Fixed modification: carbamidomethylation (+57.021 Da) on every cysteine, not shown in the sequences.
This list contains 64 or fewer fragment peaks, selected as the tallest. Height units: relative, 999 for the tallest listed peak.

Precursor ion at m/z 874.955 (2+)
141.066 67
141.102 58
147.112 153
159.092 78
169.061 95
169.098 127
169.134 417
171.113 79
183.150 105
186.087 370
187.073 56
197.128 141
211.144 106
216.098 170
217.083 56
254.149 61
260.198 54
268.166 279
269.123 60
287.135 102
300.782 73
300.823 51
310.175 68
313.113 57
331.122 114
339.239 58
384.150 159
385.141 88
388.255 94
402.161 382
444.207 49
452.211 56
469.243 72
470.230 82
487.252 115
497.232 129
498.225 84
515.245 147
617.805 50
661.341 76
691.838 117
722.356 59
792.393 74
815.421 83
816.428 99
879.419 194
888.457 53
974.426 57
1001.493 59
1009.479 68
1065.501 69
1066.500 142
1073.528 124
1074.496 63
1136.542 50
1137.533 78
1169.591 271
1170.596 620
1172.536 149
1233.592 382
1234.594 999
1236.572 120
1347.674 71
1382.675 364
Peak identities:
147.112 y(1)
310.175 y(2)
1009.479 y(8)
1172.536 y(9)
1382.675 y(11)
691.838 y(11)(2+)
171.113 b(2)
268.166 b(3)
Best candidate: VAPVPLYNSFHDVYK
Conf.: firm
Mods: none; Formula: C84H121N19O22; Calculated mass: 1747.8934 Da; Intensity explained: 14%; Bond coverage: 7 of 14; Organism: Rattus norvegicus; Observed mass: 1747.895 Da; Residues whose order the peaks leave open: V1-A2, P5-L6, N8-V13
Looks chimeric with: ANTDLPAWSAAM[+15.9949]DAGLK, charge 2, m/z 874.42; its peaks: b(2) 186.087, y(2) 260.198, b(3) 287.135, y(4) 388.255, b(4) 402.161, b(5) 515.245, y(8) 792.393, y(9) 879.419, y(10) 1065.501, y(11) 1136.542, y(12) 1233.592

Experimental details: Sample origin: Rattus norvegicus. Recorded for this sample: strain: Sprague-Dawley; material: liver; treatment: none (standard diet alone); dose: 0 mg/kg body weight; medium: standard diet; time: 12 weeks. For digestion, trypsin was used. Instrument: Q Exactive (fragmentation by HCD).